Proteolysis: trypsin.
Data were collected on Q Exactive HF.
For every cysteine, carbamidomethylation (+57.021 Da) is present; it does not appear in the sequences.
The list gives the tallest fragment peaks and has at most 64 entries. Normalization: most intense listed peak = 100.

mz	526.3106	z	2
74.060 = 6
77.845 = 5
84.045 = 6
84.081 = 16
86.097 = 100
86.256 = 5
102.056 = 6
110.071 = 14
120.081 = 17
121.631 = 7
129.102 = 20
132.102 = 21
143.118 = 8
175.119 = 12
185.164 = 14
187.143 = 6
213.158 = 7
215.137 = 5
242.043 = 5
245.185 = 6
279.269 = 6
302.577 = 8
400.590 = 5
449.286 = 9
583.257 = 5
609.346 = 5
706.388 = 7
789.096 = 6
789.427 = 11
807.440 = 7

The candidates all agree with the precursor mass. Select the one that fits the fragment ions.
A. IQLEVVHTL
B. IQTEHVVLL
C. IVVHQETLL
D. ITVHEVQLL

C, i.e. IVVHQETLL. Series b and y, matched ions: 1 for A, 3 for B, 6 for C and 4 for D.

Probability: 0.99
Fragment matches: 86.097 immonium L/I; 132.102 y1; 185.164 a2; 110.071 immonium H; 789.427 b7-H2O; 449.286 b4; 807.440 b7; 213.158 b2; 706.388 b6; 84.045 immonium E-H2O; 187.143 int(TL-CO); 102.056 immonium E; 74.060 immonium T; 245.185 y2; 215.137 int(TL)